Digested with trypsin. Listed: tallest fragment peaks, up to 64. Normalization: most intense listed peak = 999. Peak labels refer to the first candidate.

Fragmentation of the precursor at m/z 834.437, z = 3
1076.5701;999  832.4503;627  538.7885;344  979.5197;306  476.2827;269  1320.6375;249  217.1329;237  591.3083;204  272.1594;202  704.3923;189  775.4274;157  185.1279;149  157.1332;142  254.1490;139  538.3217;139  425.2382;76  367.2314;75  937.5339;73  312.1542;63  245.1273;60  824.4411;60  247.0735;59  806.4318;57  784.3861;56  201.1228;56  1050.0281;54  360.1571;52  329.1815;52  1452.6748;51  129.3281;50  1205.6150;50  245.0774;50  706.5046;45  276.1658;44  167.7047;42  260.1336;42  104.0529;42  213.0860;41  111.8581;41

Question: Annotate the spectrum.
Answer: 104.05 = imm. M, 157.13 = a2, 185.13 = b2, 201.12 = internal-LS, 217.13 = internal-PF-CO, 245.08 = internal-DE, 245.13 = internal-PF, 247.07 = internal-MD, 254.15 = b3-H2O, 272.16 = b3, 276.17 = y2, 360.16 = internal-LMD, 367.23 = b4-H2O, 476.28 = y4, 538.79 = y10^2+, 591.31 = y5, 704.39 = y6, 775.43 = y7, 806.43 = b8-H2O, 824.44 = b8, 832.45 = y8, 937.53 = b9, 979.52 = y9, 1050.03 = y19-H2O^2+, 1076.57 = y10, 1205.62 = y11, 1320.64 = y12

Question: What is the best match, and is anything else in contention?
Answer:
- ALSINPEVLLMDEPFGALDSLTR | 99%

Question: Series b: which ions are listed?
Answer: b2, b3, b8 and b9.

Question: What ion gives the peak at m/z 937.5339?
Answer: Peak m/z 937.5339 -> b9: the first 9 residues (ALSINPEVL), charge 1+.